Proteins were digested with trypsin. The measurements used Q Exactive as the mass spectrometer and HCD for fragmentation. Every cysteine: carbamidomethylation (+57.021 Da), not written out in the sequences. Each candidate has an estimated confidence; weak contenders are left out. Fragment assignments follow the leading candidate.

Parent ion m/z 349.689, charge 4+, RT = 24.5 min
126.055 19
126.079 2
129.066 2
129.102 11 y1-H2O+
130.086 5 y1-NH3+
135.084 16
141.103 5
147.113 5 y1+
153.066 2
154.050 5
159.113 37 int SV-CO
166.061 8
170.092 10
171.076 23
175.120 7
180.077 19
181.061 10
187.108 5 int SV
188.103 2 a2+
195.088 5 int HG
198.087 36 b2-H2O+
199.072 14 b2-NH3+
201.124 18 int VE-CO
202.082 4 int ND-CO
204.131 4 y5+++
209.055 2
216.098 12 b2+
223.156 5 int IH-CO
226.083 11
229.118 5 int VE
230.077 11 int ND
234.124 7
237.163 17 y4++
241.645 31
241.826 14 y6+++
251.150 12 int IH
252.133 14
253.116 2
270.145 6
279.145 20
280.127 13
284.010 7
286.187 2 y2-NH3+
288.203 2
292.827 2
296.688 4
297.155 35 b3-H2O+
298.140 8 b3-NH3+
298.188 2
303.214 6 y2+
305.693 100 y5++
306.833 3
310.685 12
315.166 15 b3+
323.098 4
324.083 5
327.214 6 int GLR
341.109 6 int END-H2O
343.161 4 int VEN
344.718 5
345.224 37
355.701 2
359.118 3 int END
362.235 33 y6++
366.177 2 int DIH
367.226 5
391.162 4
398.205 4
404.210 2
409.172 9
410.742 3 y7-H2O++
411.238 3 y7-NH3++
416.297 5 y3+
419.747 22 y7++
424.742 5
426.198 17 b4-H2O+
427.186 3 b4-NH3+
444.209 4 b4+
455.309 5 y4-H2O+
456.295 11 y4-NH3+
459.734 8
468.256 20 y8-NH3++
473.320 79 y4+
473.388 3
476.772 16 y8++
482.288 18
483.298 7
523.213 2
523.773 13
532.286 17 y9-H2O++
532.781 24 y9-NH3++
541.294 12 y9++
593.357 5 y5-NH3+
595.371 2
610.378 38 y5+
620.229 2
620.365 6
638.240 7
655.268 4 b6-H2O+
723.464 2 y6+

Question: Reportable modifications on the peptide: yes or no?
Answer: No reportable modification.

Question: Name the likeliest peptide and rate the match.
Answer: QSVENDIHGLRK [99%]